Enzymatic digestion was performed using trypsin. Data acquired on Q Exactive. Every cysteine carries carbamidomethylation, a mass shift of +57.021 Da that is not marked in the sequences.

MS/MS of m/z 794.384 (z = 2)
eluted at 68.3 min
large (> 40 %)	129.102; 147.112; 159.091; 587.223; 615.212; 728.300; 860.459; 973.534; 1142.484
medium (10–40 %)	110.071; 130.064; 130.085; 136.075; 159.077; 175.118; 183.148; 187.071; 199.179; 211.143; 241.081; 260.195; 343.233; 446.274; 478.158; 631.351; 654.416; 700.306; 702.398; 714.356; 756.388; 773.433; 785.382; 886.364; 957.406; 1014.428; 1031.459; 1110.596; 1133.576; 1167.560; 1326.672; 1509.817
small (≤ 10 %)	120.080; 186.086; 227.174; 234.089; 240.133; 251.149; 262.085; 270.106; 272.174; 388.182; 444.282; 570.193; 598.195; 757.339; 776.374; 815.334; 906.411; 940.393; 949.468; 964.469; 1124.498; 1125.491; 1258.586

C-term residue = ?
Lysine, symbol K.

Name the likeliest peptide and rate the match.
CTTDHISAAGQWLK [confident, 99%]

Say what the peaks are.
159.091 [W immonium] | 1142.484 [b11] | 129.102 [y1-H2O] | 860.459 [y8] | 615.212 [b5] | 587.223 [a5] | 728.300 [b6] | 973.534 [y9] | 147.112 [y1] | 260.195 [y2] | 446.274 [y3] | 130.085 [y1-NH3] | 773.433 [y7] | 700.306 [a6] | 957.406 [b9] | 110.071 [H immonium] | 1110.596 [y10] | 1014.428 [b10] | 886.364 [b8] | 631.351 [y5] | 159.077 [internal SA] | 714.356 [y13^2] | 478.158 [b4] | 702.398 [y6] | 785.382 [precursor-H2O^2] | 1326.672 [y12] | 234.089 [a2] | 262.085 [b2] | 815.334 [b7] | 251.149 [internal HI] | 186.086 [internal GQ]

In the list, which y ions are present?
y1, y2, y3, y5, y6, y7, y8, y9, y10, y12 and y13.

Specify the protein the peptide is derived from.
Aconitate hydratase, mitochondrial (MEDL_32490, A0A8S3SJQ9), residues 519 to 532.

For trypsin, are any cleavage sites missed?
Missed cleavages: none.

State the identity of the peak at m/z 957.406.
m/z 957.406 is labelled b9, which refers to the first 9 residues (CTTDHISAA), charge 1+.